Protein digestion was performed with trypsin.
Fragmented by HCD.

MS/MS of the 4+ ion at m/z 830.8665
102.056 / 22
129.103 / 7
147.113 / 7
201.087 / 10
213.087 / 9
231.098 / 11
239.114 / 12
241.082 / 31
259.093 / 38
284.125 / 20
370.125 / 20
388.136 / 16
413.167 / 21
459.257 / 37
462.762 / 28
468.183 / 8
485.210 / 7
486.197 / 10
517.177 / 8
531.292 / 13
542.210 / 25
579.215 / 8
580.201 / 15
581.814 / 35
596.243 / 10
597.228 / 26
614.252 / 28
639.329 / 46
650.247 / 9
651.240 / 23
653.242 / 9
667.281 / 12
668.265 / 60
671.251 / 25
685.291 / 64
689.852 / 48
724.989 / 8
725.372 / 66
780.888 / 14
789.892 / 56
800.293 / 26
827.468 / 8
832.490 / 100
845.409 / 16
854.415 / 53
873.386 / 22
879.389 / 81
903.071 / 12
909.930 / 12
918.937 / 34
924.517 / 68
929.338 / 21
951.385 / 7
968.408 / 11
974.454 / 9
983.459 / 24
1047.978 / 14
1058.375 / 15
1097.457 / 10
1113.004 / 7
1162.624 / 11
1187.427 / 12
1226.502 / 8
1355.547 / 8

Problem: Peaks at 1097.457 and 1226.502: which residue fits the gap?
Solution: The step is 129.045; glutamate (E) has residue mass 129.043 and matches it.

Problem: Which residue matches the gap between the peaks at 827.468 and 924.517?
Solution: Peak-to-peak difference 97.049; matches proline (P), residue mass 97.053.

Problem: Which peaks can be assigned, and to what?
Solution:
  102.06 imm(E)
  129.10 y1-H2O
  147.11 y1
  201.09 b2
  231.10 internal-EE-CO
  239.11 internal-TH
  241.08 internal-EE-H2O
  259.09 internal-EE
  284.13 internal-PGE
  370.13 internal-EEE-H2O
  388.14 internal-EEE
  413.17 internal-PGEE
  459.26 y4
  462.76 y9++
  468.18 b5-H2O
  486.20 b5
  517.18 internal-EEEE
  531.29 y10++
  542.21 internal-PGEEE
  581.81 y11++
  596.24 b6-H2O
  597.23 b6-NH3
  614.25 b6
  639.33 y12++
  667.28 b7-H2O
  668.27 b7-NH3
  671.25 internal-PGEEEE
  685.29 b7
  689.85 y13++
  725.37 y14++
  780.89 y15-H2O++
  789.89 y15++
  827.47 y8
  845.41 y16-H2O++
  854.42 y16++
  879.39 y24+++
  903.07 y25+++
  909.93 y17-H2O++
  918.94 y17++
  924.52 y9
  951.39 b10-NH3
  968.41 b10
  974.45 y18-H2O++
  983.46 y18++
  1047.98 y19++
  1097.46 b11
  1162.62 y11
  1226.50 b12
  1355.55 b13

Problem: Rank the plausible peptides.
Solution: AEGNNQAPGEEEEEEEEATN(+0.98)THPPASLPSQK
Assignment confidence: 99%
Could also be: nothing close

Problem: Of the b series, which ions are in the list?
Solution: b2, b5, b6, b7, b10, b11, b12 and b13.

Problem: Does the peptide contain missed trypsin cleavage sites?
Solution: No missed cleavages.

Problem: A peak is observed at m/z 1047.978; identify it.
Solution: The m/z 1047.978 peak is y19++, meaning the last 19 residues (EEEEEATNTHPPASLPSQK), charge 2+.

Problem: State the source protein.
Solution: Chromogranin-A (CHGA, P10645), residues 163 to 193.